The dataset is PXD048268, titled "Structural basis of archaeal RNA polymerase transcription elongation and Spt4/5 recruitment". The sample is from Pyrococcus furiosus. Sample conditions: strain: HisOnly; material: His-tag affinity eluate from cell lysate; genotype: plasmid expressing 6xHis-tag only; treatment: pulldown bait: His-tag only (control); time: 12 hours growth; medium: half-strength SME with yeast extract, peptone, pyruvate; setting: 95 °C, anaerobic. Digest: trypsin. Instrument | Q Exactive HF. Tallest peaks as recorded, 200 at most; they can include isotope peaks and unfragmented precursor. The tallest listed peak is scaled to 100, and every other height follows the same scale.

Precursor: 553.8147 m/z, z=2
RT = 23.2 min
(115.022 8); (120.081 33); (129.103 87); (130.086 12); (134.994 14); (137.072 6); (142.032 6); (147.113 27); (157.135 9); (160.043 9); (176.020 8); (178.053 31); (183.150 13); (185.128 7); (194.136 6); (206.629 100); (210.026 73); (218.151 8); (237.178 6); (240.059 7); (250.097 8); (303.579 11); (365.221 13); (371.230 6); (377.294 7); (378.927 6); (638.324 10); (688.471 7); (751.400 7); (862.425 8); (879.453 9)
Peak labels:
- y1, 147.113
- y2, 218.151
- y3, 365.221
- y6, 638.324
- y7, 751.400
- y8, 879.453
- y1-H2O, 129.103
- y1-NH3, 130.086
- y8-NH3, 862.425
- imm. F, 120.081
Call: KVQLTGDFAK
Est. probability: 0.99
Elemental formula: C50H83N13O15; Error: +1.5 ppm; Backbone bonds with an ion: 6 of 9; From protein: ABC transporter substrate-binding protein (PFDSM3638_00520, A0A5C0XMH1); Position in protein: 34-43; Neutral mass: 1105.615 Da